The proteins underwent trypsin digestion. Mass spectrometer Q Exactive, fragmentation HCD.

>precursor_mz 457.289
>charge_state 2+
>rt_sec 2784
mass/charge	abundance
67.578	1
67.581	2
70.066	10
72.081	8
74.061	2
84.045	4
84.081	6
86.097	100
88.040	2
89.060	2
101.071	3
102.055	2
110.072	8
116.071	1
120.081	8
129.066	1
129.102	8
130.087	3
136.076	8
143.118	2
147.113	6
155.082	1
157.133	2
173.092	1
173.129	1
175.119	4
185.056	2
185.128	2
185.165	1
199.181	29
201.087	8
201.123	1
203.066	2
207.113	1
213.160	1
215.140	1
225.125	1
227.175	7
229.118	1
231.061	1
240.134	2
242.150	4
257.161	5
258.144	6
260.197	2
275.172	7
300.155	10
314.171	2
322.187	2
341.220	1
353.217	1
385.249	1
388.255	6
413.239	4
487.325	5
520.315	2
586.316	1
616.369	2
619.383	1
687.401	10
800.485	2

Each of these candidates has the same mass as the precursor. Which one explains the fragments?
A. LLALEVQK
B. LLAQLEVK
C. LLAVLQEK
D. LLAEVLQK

Pick D, LLAEVLQK. Matching the b and y ions to the spectrum gives 6 for A, 5 for B, 5 for C and 8 for D.

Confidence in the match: firm
Fragment ions:
72.081 immonium V
84.045 immonium E-H2O
84.081 immonium K-NH3
86.097 immonium L/I
101.071 immonium Q
102.055 immonium E
129.102 y1-H2O
130.087 y1-NH3
147.113 y1
157.133 internal-LA-CO
173.092 internal-AE-CO
185.128 internal-LA
185.165 internal-VL-CO
199.181 a2
201.087 internal-AE
201.123 internal-EV-CO
213.160 internal-VL
227.175 b2
229.118 internal-EV
242.150 internal-LQ
257.161 y2-H2O
258.144 y2-NH3
275.172 y2
300.155 internal-AEV
314.171 internal-LAE
341.220 internal-VLQ
388.255 y3
413.239 internal-LAEV
487.325 y4
616.369 y5
687.401 y6
800.485 y7